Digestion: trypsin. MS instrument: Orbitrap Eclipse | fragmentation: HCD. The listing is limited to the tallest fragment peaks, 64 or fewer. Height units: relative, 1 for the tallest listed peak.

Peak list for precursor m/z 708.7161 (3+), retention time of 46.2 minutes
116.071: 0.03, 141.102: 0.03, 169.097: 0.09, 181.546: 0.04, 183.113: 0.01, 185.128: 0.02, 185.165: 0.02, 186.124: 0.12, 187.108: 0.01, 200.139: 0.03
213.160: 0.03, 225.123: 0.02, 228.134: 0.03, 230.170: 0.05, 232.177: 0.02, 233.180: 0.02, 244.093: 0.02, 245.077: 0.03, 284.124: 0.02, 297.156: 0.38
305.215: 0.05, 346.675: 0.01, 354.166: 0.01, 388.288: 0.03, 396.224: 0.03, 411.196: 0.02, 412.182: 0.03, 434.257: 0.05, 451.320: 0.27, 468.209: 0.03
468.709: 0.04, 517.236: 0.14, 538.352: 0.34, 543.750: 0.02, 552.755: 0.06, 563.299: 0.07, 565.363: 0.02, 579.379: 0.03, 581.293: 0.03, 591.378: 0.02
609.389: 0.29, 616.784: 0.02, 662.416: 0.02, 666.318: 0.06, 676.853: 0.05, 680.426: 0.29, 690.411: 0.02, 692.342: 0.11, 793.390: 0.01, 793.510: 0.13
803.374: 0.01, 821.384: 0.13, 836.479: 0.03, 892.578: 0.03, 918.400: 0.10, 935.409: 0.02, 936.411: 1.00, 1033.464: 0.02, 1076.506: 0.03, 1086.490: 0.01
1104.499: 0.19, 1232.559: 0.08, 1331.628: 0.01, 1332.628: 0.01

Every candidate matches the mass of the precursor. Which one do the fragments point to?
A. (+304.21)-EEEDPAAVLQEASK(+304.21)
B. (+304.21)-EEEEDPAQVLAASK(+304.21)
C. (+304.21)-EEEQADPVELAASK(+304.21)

Option B. The b and y ions that match come to 6 for A, 15 for B and 9 for C.

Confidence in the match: 99%
Labelled peaks:
ion	m/z
y1	451.320
y2	538.352
y3	609.389
y4	680.426
y5	793.510
y6	892.578
b1	434.257
b2	563.299
b3	692.342
b4	821.384
b5	936.411
b6	1033.464
b7	1104.499
b8	1232.559
b9	1331.628
y3-18	591.378
y4-18	662.416
b4-18	803.374
b5-18	918.400
b7-18	1086.490
a4	793.390
a7	1076.506
int(PA-28)	141.102
int(PA)	169.097
int(LA)	185.128
int(VL-28)	185.165
int(QV-28)	200.139
int(VL)	213.160
int(QV)	228.134
int(ED)	245.077
int(DPA)	284.124
int(PAQ)	297.156
int(PAQV)	396.224
int(DPAQ)	412.182
intact tag	305.215
b9 13C	1332.628